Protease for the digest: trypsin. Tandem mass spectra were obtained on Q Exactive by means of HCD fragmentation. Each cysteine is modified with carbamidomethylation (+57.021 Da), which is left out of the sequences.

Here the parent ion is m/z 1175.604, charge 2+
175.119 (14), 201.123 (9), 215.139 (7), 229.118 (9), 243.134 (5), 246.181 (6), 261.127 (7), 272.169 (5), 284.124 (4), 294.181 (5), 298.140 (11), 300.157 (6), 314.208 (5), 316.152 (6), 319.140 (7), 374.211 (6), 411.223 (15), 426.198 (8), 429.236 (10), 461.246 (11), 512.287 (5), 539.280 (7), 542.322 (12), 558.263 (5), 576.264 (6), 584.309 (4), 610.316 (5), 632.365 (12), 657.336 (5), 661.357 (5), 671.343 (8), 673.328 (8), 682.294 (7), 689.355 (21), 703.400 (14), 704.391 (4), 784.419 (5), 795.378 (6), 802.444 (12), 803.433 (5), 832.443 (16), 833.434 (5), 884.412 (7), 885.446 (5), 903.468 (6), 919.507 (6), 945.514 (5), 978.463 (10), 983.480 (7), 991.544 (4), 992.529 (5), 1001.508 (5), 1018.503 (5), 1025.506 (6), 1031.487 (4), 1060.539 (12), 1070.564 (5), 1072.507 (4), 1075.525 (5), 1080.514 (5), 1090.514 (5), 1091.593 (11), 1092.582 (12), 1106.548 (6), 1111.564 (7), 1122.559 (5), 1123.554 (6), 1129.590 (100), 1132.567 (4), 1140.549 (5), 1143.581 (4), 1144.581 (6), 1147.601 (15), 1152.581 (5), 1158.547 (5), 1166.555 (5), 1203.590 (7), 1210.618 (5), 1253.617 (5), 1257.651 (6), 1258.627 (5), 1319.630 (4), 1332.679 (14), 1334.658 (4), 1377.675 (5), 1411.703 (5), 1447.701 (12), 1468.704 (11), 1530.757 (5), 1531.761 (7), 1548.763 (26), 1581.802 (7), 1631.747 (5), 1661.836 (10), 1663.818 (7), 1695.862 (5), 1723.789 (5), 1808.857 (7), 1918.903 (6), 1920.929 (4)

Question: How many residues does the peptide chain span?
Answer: Number of residues: 21.

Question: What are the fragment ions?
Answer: 246.181 y2 +VK, 632.365 y6, 703.400 y7 +A, 832.443 y8 +E, 945.514 y9 +I, 1147.601 y10 +W[Oxidation], 1332.679 y12 +GQ, 1447.701 y13 +D, 1548.763 y14 +T, 1661.836 y15 +I, 1808.857 y16 +M[Oxidation], 229.118 b2 +DI, 316.152 b3 +S, 429.236 b4 +L, 542.322 b5 +L, 689.355 b6 +M[Oxidation], 802.444 b7 +I, 903.468 b8 +T, 1018.503 b9 +D, 1075.525 b10 +G, 1203.590 b11 +Q, 1129.590 y10-H2O, 1257.651 y11-H2O, 1258.627 y11-NH3, 1530.757 y14-H2O, 298.140 b3-H2O, 411.223 b4-H2O, 671.343 b6-H2O, 784.419 b7-H2O, 201.123 a2, 661.357 a6, 215.139 int. IT, 243.134 int. IE, 261.127 int. LM[Oxidation], 314.208 int. ISL, 374.211 int. LLM[Oxidation], 461.246 int. SLLM[Oxidation], 1531.761 y14-H2O isotope

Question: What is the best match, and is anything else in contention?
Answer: DISLLM[Oxidation]ITDGQW[Oxidation]IEAGTEVVK [fairly high, 90%]